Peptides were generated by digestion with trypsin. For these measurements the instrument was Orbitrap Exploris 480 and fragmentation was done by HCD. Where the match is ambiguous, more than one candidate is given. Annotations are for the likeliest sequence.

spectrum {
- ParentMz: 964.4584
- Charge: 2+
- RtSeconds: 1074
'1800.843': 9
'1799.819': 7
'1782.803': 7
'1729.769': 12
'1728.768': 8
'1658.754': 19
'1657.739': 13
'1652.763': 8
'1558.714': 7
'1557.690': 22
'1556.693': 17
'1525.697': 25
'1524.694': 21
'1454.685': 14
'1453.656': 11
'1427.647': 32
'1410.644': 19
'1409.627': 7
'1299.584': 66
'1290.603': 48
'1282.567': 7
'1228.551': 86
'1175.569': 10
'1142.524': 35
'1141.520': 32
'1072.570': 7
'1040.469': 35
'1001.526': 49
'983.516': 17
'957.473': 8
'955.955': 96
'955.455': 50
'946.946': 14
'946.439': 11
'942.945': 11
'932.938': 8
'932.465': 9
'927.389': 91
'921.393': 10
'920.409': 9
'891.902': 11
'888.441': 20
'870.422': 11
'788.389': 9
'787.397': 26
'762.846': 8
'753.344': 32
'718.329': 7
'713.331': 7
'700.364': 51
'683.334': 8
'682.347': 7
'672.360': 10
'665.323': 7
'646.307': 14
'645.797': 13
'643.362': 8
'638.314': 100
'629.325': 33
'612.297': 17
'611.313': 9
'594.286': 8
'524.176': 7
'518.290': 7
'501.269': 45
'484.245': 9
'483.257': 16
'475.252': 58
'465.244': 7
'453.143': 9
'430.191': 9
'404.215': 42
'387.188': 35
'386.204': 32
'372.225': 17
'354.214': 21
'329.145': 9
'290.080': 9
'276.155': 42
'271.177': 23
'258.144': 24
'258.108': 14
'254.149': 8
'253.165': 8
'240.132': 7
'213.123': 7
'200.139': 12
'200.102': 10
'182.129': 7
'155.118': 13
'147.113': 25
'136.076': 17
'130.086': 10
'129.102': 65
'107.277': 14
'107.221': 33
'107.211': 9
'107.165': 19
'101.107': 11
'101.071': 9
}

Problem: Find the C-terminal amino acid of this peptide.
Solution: K, lysine.

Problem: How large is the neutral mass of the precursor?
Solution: 1926.902 Da, i.e. (m/z − 1.00728) × 2.

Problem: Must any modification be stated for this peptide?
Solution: Yes, the following: propionamide on C11.

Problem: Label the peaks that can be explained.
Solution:
638.314: y5
955.955: precursor-NH3^2+
927.389: y7
1228.551: y10
1299.584: y11
129.102: y1-H2O
475.252: y4
700.364: b7
955.455: precursor-H2O^2+
1001.526: b10
1290.603: b12
501.269: b5
404.215: y3
276.155: y2
1142.524: y9 isotope
1040.469: y8
387.188: y3-NH3
629.325: b6
386.204: y3-H2O
1141.520: y9
753.344: y6
1427.647: y12
787.397: b8
1525.697: b14 isotope
147.113: y1
258.144: y2-H2O
271.177: b3
1557.690: y13 isotope
1524.694: b14
354.214: b4-H2O
888.441: b9
1658.754: y14 isotope
136.076: imm. Y
1556.693: y13
983.516: b10-H2O
612.297: b6-NH3
372.225: b4
483.257: b5-H2O
258.108: internal-EQ
645.797: b12^2+
1657.739: y14
200.139: b2
1729.769: y15 isotope
101.107: a1
870.422: b9-H2O
1453.656: b13
891.902: y16-NH3^2+
130.086: y1-NH3
1175.569: b11
200.102: internal-QA
611.313: b6-H2O
290.080: internal-C[Propionamide]D
430.191: internal-ATEQ
484.245: b5-NH3
453.143: internal-C[Propionamide]DY
101.071: imm. Q
329.145: internal-EQA
253.165: b3-H2O
1728.768: y15
762.846: b14^2+
683.334: b7-NH3
254.149: b3-NH3
1652.763: b15
1782.803: y16-NH3
1282.567: y11-NH3
182.129: b2-H2O
1799.819: y16
718.329: b13-H2O^2+
1409.627: y12-H2O
682.347: b7-H2O

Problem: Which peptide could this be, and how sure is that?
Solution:
- KAATEQASTIC[Propionamide]DYAQEK, 90%

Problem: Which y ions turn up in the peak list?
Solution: y1, y2, y3, y4, y5, y6, y7, y8, y9, y10, y11, y12, y13, y14, y15 and y16.